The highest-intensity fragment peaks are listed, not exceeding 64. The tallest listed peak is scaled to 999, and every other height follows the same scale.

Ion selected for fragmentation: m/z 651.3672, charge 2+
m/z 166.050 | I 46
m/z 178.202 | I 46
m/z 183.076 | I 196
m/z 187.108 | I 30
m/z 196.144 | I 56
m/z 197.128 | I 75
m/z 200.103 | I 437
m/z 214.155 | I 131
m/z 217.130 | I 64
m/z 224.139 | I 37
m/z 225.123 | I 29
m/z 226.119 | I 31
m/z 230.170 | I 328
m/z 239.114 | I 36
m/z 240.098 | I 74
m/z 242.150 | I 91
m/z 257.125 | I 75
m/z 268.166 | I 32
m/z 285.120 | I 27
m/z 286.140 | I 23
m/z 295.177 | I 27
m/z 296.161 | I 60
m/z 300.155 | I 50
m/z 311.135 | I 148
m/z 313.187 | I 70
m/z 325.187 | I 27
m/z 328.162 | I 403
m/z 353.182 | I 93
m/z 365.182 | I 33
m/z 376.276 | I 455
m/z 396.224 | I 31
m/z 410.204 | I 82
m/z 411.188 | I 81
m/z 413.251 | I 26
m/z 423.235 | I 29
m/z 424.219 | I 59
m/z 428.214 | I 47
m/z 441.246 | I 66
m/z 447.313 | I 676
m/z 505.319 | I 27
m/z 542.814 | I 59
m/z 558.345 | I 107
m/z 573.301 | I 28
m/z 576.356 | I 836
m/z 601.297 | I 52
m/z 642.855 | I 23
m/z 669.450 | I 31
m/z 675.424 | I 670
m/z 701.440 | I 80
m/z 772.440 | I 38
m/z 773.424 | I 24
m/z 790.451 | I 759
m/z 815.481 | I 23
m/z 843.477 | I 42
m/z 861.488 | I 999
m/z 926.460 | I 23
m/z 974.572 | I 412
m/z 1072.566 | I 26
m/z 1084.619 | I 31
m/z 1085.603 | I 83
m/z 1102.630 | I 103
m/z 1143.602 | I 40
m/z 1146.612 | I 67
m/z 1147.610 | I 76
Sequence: AQQLADVEAK(tmt)
Estimated probability: 0.99
Elemental formula: C53[13C]4H97N14[15N]O19 | Calculated mass: 1300.7190 Da | Mass error: +0.7 ppm | Source protein: Major vault protein (Mvp, Q9EQK5) | Species: Mus musculus | Precursor neutral mass: 1300.720 Da
Fragment ions: 183.08 b2-NH3, 200.10 b2, 214.16 internal QL-CO, 230.17 tag ion, 242.15 internal QL, 257.13 internal QQ, 286.14 internal ADV, 300.16 internal LAD, 311.14 b3-NH3, 313.19 internal QLA, 328.16 b3, 376.28 y1, 413.25 a4, 423.24 b4-H2O, 424.22 b4-NH3, 428.21 internal QLAD, 441.25 b4, 447.31 y2, 542.81 y8-H2O++, 558.35 y3-H2O, 576.36 y3, 642.86 prec-NH3++, 675.42 y4, 772.44 y5-H2O, 773.42 y5-NH3, 790.45 y5, 843.48 y6-H2O, 861.49 y6, 926.46 b9, 974.57 y7, 1084.62 y8-H2O, 1085.60 y8-NH3, 1102.63 y8

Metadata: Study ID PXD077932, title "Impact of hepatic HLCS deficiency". The sample was obtained from Mus musculus. For digestion, trypsin was used. These are HCD spectra acquired on Orbitrap Fusion Lumos.